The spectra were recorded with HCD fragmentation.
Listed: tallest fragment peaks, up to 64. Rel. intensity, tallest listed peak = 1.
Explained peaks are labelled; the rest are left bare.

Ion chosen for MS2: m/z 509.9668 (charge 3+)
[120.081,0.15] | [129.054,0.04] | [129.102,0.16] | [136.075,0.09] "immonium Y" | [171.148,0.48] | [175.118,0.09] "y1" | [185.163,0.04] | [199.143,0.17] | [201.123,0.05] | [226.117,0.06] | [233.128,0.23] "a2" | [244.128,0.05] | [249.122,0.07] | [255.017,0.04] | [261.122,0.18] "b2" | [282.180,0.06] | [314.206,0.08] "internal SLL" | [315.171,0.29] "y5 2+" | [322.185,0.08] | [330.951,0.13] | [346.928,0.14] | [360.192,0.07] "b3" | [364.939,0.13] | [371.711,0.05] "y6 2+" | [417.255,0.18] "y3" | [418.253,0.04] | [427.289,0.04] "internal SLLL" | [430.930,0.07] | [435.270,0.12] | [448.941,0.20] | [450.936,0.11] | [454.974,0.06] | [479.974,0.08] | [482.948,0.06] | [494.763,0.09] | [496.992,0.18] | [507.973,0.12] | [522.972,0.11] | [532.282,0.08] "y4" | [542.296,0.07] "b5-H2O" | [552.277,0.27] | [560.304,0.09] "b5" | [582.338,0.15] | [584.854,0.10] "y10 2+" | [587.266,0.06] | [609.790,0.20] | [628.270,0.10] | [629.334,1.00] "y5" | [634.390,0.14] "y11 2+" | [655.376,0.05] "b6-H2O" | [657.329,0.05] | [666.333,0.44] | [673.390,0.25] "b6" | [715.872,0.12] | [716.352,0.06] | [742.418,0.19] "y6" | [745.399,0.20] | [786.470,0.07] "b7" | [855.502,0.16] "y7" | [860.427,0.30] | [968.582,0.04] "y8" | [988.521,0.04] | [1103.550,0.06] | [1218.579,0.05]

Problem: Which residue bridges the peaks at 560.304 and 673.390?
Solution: A residue mass of 113.084, that of leucine or isoleucine (L/I), matches the observed gap of 113.086.

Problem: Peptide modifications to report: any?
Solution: Negative.

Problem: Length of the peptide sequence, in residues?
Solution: 13 residues in total.

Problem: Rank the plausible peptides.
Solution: PYVSLLLLPDKNR [99%]

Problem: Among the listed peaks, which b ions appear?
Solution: b2, b3, b5, b6 and b7.